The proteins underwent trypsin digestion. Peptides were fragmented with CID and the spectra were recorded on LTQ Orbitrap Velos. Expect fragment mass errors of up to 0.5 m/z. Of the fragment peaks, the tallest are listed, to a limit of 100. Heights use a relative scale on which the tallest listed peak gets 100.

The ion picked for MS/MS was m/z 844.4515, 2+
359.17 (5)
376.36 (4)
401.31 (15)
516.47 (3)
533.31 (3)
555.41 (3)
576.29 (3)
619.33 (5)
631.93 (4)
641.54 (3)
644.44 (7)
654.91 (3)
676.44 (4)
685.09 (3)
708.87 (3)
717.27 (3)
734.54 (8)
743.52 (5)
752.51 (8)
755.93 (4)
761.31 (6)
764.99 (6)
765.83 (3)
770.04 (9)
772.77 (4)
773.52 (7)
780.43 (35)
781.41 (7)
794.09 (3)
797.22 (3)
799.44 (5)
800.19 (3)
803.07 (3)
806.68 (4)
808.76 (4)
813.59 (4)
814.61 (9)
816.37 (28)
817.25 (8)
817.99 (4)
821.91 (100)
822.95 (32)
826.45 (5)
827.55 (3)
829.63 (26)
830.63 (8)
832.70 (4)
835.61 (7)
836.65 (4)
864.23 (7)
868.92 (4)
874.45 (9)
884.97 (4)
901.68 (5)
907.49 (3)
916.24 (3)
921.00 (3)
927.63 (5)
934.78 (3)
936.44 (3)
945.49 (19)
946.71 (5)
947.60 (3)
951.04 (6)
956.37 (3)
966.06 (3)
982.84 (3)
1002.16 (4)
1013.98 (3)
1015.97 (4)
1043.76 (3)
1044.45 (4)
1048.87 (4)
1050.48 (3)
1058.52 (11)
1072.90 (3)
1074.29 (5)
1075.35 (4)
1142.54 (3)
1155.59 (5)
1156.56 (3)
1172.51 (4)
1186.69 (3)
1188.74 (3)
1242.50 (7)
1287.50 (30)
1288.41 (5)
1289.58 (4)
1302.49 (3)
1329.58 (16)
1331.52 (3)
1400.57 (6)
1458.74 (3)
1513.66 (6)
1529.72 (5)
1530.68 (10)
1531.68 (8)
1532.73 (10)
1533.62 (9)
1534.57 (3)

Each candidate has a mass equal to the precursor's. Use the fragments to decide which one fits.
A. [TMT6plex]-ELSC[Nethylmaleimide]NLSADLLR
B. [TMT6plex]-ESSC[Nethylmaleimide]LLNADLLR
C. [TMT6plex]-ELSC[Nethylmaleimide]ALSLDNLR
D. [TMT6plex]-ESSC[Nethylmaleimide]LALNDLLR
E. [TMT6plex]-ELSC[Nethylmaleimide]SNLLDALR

[TMT6plex]-ESSC[Nethylmaleimide]LALNDLLR, option D. Number of matched b and y ions: 9 for A, 15 for B, 8 for C, 18 for D and 7 for E.

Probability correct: 0.99
Matched peaks: 359.17 is b1+, 401.31 is y3+, 533.31 is b3+, 761.31 is b4+, 814.61 is y7+, 874.45 is b5+, 945.49 is b6+, 1058.52 is b7+, 1172.51 is b8+, 1287.50 is b9+, 1288.41 is b9+ iso1, 1329.58 is y11+, 1400.57 is b10+, 1513.66 is b11+